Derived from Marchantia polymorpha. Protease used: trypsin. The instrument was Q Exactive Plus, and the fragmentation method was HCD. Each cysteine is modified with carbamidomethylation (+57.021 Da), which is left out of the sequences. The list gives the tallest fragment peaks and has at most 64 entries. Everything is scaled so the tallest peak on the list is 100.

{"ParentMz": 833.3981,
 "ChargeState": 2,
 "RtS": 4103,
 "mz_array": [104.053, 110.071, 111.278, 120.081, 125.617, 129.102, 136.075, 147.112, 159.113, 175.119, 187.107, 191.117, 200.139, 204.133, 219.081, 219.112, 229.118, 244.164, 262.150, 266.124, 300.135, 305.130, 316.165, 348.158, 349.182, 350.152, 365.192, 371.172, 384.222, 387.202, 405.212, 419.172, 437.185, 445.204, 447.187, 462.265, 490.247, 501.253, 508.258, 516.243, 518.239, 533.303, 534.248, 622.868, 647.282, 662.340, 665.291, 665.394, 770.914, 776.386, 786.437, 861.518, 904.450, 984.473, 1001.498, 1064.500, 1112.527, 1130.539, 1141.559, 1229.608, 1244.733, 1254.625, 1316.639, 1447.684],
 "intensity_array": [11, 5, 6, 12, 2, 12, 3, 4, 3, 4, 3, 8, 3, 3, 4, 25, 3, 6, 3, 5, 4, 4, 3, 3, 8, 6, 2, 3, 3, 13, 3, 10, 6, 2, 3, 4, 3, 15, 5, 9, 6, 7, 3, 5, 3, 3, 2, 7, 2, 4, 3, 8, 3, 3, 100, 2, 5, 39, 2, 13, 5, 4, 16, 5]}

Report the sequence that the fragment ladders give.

The precursor appears at m/z 833.3981 with charge 2+; its neutral mass is 1664.782 Da.

y series, C-terminal residue first, counted from water plus a proton (19.018):
y1 175.119: +156.101 = R
y2 262.150: +87.031 = S
y3 349.182: +87.032 = S
y4 462.265: +113.083 = L/I
y5 533.303: +71.038 = A
y6 662.340: +129.037 = E
y7 776.386: +114.046 = N
y8 904.450: +128.064 = Q
y9 1001.498: +97.048 = P
y10 1130.539: +129.041 = E
y11 1229.608: +99.069 = V
y12 1316.639: +87.031 = S
y13 1447.684: +131.045 = M
Last y ion to MH+: 218.10 = a mass that would fit A + F

From a start of one proton (1.007), the b ions read from the N-terminal end:
b2 219.112: +218.105 = a mass that would fit A + F
b3 350.152: +131.040 = M
b4 437.185: +87.033 = S
b6 665.291: +228.106 = a mass that would fit D + L/I, or E + V, or M + P

So far the sequence reads <218.105>MSVEPQNEALSSR, with masses in place of the unread parts. L = Leu or Ile.

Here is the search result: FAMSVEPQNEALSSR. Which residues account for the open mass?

218.105 = FA (calculated 218.106)
The peptide's calculated mass is 1664.783 Da.

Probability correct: 99%
Ions assigned: y1 at 175.12 | y2 at 262.15 | y3 at 349.18 | y4 at 462.27 | y5 at 533.30 | y6 at 662.34 | y7 at 776.39 | y8 at 904.45 | y9 at 1001.50 | y9++ at 501.25 | y10 at 1130.54 | y11 at 1229.61 | y12 at 1316.64 | y13 at 1447.68 | b2 at 219.11 | b3 at 350.15 | b4 at 437.19 | b6 at 665.29 | y9-NH3 at 984.47 | y10-H2O at 1112.53 | b4-H2O at 419.17 | b5-H2O at 518.24 | b6-H2O at 647.28 | a2 at 191.12 | SV-CO internal at 159.11 | SV internal at 187.11 | MS internal at 219.08 | VE internal at 229.12 | MSVE internal at 447.19 | M immonium at 104.05 | F immonium at 120.08
Likely interfering peptide: KQIQDDLDQGLPSAKPVPPVGAPK, 3+, precursor 833.46. Ions: y1 at 147.11 | y2 at 244.16 | y7 at 665.39 | y9 at 861.52 | y13 at 1244.73 | b11 at 1254.63